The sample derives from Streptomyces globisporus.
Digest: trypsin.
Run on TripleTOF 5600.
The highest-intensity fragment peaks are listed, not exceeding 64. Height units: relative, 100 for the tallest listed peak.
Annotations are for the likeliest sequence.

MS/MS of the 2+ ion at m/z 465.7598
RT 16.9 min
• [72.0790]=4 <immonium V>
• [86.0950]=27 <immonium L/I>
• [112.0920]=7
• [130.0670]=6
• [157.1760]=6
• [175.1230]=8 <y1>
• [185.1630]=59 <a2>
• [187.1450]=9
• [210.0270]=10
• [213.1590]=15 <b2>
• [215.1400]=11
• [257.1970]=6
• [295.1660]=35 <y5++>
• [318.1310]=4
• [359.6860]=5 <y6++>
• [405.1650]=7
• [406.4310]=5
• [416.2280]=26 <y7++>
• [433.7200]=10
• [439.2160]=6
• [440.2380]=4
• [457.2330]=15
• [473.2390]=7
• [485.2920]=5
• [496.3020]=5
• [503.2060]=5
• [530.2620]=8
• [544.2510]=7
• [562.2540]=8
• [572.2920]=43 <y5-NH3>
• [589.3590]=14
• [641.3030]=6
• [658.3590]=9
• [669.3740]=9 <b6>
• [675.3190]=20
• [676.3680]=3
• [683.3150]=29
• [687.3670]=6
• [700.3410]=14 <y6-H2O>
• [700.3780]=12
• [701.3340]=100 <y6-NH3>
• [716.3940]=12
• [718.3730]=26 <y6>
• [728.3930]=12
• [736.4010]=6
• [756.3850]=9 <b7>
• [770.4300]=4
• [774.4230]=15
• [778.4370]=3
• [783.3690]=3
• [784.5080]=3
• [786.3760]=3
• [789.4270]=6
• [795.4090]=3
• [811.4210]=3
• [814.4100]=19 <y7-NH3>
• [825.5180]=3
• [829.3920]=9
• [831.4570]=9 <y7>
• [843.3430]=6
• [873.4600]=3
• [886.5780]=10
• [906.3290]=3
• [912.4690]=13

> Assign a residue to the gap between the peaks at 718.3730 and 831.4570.
gap=113.0840; residue=leucine or isoleucine (L/I); residue mass=113.0841

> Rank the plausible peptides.
VIEGNRSR
Posterior probability: 95%

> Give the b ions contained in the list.
b2, b6 and b7.

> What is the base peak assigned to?
Peak at m/z 701.3340, assigned y6-NH3: the last 6 residues (EGNRSR), charge 1+ after loss of ammonia.

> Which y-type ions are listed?
y1, y5, y6 and y7.

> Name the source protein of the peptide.
Large ribosomal subunit protein bL19 (rplS, A0A2U8NKF0), residues 32 to 39.